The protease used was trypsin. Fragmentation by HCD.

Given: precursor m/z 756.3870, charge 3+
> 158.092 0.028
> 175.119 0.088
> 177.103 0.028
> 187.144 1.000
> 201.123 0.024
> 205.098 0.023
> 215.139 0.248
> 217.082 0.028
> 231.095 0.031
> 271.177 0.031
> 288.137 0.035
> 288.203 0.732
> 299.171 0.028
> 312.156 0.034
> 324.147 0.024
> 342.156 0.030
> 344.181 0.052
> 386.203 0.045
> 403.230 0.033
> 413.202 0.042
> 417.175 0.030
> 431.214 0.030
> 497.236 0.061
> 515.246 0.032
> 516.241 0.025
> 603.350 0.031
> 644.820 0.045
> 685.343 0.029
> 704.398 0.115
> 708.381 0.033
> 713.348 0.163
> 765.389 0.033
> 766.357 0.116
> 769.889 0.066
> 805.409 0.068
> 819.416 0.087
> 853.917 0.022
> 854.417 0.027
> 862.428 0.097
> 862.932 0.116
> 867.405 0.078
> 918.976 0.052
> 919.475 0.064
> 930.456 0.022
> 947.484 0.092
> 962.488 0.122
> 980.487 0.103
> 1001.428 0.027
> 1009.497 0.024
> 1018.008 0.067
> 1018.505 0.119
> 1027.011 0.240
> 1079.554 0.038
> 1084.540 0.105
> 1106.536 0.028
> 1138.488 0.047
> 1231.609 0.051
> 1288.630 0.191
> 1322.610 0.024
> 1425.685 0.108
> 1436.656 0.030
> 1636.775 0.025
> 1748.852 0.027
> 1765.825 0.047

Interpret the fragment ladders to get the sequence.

Neutral mass 2266.139 Da (precursor m/z 756.3870, 3+).

y series read C-terminus first; origin at water plus a proton (19.018):
y1 175.119: +156.101 = R
y2 288.203: +113.084 = L/I
y3 403.230: +115.027 = D
y5 603.350: +200.120 = perhaps L/I + S, or T + V (order unknown)
y6 704.398: +101.048 = T
y7 819.416: +115.018 = D
y8 947.484: +128.068 = Q
y9 1084.540: +137.056 = H
y10 1231.609: +147.069 = F
y11 1288.630: +57.021 = G
y12 1425.685: +137.055 = H
From the last y ion to the intact peptide (MH+): 841.46 = a gap of unknown composition

b series read N-terminus first; origin at a proton (1.007):
b2 215.139: +214.132 = perhaps L/I + T (order unknown)
b3 344.181: +129.042 = E
b4 431.214: +87.033 = S

From b 431.214, y 1425.685 and the neutral mass: 411.25 = a gap of unknown composition

Sequence with mass gaps: <gap 214.132>ES<gap 411.25>HGFHQDT<gap 200.120>DLR. Any L could be I.

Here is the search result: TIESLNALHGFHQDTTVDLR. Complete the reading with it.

TI weighs 214.132, for the gap of 214.132.
LNAL weighs 411.248, for the gap of 411.25.
TV weighs 200.116, for the gap of 200.120.
Whole peptide: calculated 2266.134 Da, measured 2266.139.

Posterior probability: 99%
Fragment assignments: y1 175.119 | y2 288.203 | y3 403.230 | y5 603.350 | y6 704.398 | y7 819.416 | y8 947.484 | y9 1084.540 | y10 1231.609 | y11 1288.630 | y11^2 644.820 | y12 1425.685 | y12^2 713.348 | y13^2 769.889 | y14^2 805.409 | y15^2 862.428 | y16^2 918.976 | y17^2 962.488 | y18^2 1027.011 | b2 215.139 | b3 344.181 | b4 431.214 | y1-NH3 158.092 | y2-NH3 271.177 | y3-NH3 386.203 | y8-NH3 930.456 | y15-NH3^2 853.917 | y18-H2O^2 1018.008 | y18-NH3^2 1018.505 | b4-H2O 413.202 | a2 187.144 | int GF-CO 177.103 | int SL 201.123 | int GF 205.098 | int ES 217.082 | int LNA 299.171 | int HGF 342.156 | y15-NH3^2 M+1 854.417 | y15^2 M+1 862.932 | y16^2 M+1 919.475